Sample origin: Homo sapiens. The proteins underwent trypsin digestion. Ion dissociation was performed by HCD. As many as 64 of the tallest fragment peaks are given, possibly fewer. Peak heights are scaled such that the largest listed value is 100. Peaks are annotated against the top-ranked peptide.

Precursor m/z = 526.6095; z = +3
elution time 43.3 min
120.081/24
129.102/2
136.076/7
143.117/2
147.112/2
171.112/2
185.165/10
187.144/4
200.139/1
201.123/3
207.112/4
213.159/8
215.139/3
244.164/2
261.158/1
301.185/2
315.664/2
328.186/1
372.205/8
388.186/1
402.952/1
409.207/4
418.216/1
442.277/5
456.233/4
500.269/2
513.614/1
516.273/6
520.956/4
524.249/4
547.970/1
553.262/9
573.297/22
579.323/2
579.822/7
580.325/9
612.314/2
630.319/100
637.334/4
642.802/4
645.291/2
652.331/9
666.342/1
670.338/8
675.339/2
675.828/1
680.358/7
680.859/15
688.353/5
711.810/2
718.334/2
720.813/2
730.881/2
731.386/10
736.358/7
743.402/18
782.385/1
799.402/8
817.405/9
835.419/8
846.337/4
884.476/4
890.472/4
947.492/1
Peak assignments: y1 = 147.112 | y2 = 244.164 | y3 = 301.185 | y6 = 516.273 | y7 = 573.297 | y8 = 630.319 | y8++ = 315.664 | y9 = 743.402 | y9++ = 372.205 | y10 = 890.472 | b2 = 213.159 | b3 = 328.186 | b5 = 500.269 | b7 = 688.353 | b8 = 835.419 | y1-H2O = 129.102 | y8-H2O = 612.314 | b7-H2O = 670.338 | b8-H2O = 817.405 | a2 = 185.165 | int. LG-CO = 143.117 | int. LG = 171.112 | int. FL = 261.158 | Imm-F = 120.081
First choice: LVDTASTFLGGGSAGPK - confident, 99%
Modifications: none; Precursor mass error: -1.9 ppm; Bond coverage: 11 of 16; Source protein: Cadherin EGF LAG seven-pass G-type receptor 1 (CELSR1, Q9NYQ6); Location: 604-620; Protein's organism: Homo sapiens; Precursor neutral mass: 1576.807 Da; Order not fixed by the main ion series: L1-V2, T4-A5, S6-T7, G12-A14